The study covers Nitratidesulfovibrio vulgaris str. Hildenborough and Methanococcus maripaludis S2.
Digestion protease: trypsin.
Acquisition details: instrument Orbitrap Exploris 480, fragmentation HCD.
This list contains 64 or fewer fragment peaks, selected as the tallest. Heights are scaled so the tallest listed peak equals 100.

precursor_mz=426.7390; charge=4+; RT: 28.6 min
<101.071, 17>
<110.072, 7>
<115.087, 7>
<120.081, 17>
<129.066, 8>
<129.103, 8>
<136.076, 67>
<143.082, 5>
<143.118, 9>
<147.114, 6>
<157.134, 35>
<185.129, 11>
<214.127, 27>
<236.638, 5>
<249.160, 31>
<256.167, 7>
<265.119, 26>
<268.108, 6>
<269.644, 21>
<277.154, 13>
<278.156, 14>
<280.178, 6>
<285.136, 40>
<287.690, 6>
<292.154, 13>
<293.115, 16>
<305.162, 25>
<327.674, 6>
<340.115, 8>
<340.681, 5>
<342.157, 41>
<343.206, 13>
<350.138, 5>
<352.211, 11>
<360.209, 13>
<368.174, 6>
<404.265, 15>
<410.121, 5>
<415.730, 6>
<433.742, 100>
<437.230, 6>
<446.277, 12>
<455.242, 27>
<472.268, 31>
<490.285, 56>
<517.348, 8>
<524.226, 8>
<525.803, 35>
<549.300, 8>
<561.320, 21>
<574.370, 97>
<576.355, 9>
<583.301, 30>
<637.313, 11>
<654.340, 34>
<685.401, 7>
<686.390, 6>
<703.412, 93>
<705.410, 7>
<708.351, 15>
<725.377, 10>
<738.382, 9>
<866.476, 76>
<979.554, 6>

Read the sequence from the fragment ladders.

For precursor m/z 426.7390 and charge 4+: neutral mass 1702.927 Da.

The y series is read from the C-terminus and starts from water plus a proton (19.018):
y1 147.114: +128.096 = K
y3 404.265: +257.151 = a mass that would fit E + K, or R + T
y4 517.348: +113.083 = L/I
y5 574.370: +57.022 = G
y6 703.412: +129.042 = E
y7 866.476: +163.064 = Y
y8 979.554: +113.078 = L/I
MH+ minus the last y ion: 724.38 = a stretch that the mass alone does not identify

b ladder, read from the N-terminal end, beginning with a proton (1.007):
b2 285.136: +284.129 = a mass that would fit F + H
b3 342.157: +57.021 = G
b4 455.242: +113.085 = L/I
b5 583.301: +128.059 = Q
b6 654.340: +71.039 = A
b7 725.377: +71.037 = A

Result: (284.129 Da)GLQAALYEGL(257.151 Da)K, incomplete where a mass is shown. Any L could be I.

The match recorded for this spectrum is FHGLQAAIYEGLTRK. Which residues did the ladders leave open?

- FH: calculated 284.127, observed 284.129
- TR: calculated 257.149, observed 257.151
Its calculated mass is 1702.915 Da, and the precursor gives 1702.927.

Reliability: 99%
Peak annotations:
imm. Q 101.071
imm. H 110.072
int AA-CO 115.087
imm. F 120.081
y1-H2O 129.103
imm. Y 136.076
int AA 143.082
y1 147.114
int AI-CO 157.134
int AI 185.129
int IY-CO 249.160
int AAI 256.167
int YE-CO 265.119
int IY 277.154
b2 285.136
y5^2 287.690
b5^2 292.154
int YE 293.115
b6^2 327.674
b3 342.157
y6-H2O^2 343.206
int YEG 350.138
y6^2 352.211
y3 404.265
y7^2 433.742
b4-H2O 437.230
b4 455.242
y8^2 490.285
y4 517.348
y9^2 525.803
y10^2 561.320
y5 574.370
b5 583.301
b6-NH3 637.313
b6 654.340
y6-H2O 685.401
y6-NH3 686.390
y6 703.412
b7-NH3 708.351
b7 725.377
y7 866.476
y8 979.554